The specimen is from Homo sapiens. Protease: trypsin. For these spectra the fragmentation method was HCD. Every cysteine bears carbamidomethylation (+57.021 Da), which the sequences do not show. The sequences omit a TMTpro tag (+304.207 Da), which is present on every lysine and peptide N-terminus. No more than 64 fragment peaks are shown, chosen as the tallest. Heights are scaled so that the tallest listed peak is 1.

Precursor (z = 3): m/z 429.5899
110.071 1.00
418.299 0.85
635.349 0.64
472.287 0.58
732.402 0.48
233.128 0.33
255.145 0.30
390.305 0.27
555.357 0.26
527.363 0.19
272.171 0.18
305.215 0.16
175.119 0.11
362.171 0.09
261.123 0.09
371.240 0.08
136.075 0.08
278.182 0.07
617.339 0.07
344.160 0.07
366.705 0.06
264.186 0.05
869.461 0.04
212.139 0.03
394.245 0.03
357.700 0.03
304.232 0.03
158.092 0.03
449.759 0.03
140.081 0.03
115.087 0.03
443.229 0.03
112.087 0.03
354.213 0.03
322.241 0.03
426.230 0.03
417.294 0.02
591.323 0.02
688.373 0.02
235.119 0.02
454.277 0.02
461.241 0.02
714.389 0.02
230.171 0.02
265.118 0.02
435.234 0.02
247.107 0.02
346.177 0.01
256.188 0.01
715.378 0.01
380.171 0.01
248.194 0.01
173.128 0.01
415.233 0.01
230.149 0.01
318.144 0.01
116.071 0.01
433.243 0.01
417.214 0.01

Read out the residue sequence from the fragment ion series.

The precursor ion at m/z 429.5899 carries charge 3+, so its neutral mass is 1285.748 Da.

From the C-terminus, the y series, with water plus one proton (19.018) as its origin:
y1 175.119: +156.101 = R
y2 272.171: +97.052 = P
y3 371.240: +99.069 = V
y4 472.287: +101.047 = T
y5 635.349: +163.062 = Y
y6 732.402: +97.053 = P
y7 869.461: +137.059 = H
Taking the last y ion from MH+ leaves 417.29 = L/I with the terminal +304.21

b series read N-terminus first; origin at a proton (1.007):
b1 418.299: +417.292 = L/I with the terminal +304.21
b2 555.357: +137.058 = H

The matching peptide is LHPYTVPR; 1285.747 Da is its calculated mass. Caveat: nothing in these steps tells L from I.

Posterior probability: 99%
Identified fragments:
110.07  Imm-H
112.09  Imm-R-NH3
136.08  Imm-Y
158.09  y1-NH3
175.12  y1
233.13  internal PY-CO
235.12  internal HP
247.11  internal YT-H2O
255.15  y2-NH3
261.12  internal PY
265.12  internal YT
272.17  y2
278.18  b2++
305.22  intact tag
344.16  internal PYT-H2O
354.21  y3-NH3
357.70  y6-H2O++
362.17  internal PYT
366.71  y6++
371.24  y3
390.31  a1
418.30  b1
426.23  y7-H2O++
435.23  y7++
449.76  b5-H2O++
454.28  y4-H2O
461.24  internal PYTV
472.29  y4
527.36  a2
555.36  b2
617.34  y5-H2O
635.35  y5
714.39  y6-H2O
715.38  y6-NH3
732.40  y6
869.46  y7